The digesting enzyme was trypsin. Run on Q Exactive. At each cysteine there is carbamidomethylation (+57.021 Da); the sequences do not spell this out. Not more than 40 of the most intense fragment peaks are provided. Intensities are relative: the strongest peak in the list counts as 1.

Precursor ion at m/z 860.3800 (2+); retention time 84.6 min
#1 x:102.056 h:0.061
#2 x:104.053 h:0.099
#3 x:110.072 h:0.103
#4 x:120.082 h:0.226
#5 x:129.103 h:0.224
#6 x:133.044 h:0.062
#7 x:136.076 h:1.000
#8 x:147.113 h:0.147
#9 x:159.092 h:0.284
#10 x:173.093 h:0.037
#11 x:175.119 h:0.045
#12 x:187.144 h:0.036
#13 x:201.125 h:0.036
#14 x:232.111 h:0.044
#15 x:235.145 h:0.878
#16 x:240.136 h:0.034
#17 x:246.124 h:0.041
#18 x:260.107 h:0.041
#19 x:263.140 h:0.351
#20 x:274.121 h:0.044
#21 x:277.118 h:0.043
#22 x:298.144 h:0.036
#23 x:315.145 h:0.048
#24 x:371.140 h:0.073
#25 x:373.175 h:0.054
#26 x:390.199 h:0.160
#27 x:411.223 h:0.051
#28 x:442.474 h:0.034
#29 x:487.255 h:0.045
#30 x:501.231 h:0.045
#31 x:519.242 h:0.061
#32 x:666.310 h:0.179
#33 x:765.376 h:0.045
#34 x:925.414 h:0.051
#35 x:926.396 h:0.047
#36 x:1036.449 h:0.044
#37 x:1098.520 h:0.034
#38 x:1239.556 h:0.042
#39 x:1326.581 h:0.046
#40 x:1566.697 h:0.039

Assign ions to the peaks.
147.113 -> y1, 390.199 -> y3, 519.242 -> y4, 666.310 -> y5, 765.376 -> y6, 925.414 -> y7, 1239.556 -> y9, 1326.581 -> y10, 263.140 -> b2, 129.103 -> y1-H2O, 373.175 -> y3-NH3, 501.231 -> y4-H2O, 1036.449 -> b8-H2O, 235.145 -> a2, 232.111 -> int. CV-CO, 246.124 -> int. SW-CO, 260.107 -> int. CV, 274.121 -> int. SW, 277.118 -> int. FE, 315.145 -> int. WQ, 102.056 -> imm(E), 104.053 -> imm(M), 120.082 -> imm(F), 133.044 -> imm(C(cam)), 136.076 -> imm(Y), 159.092 -> imm(W)

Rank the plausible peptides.
YVMSWQCVFENEK
Confidence: 0.99

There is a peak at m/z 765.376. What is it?
You are looking at y6 at m/z 765.376, which corresponds to the last 6 residues (VFENEK), charge 1+.

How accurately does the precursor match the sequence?
Theoretical m/z 860.3789; mass error +1.3 ppm.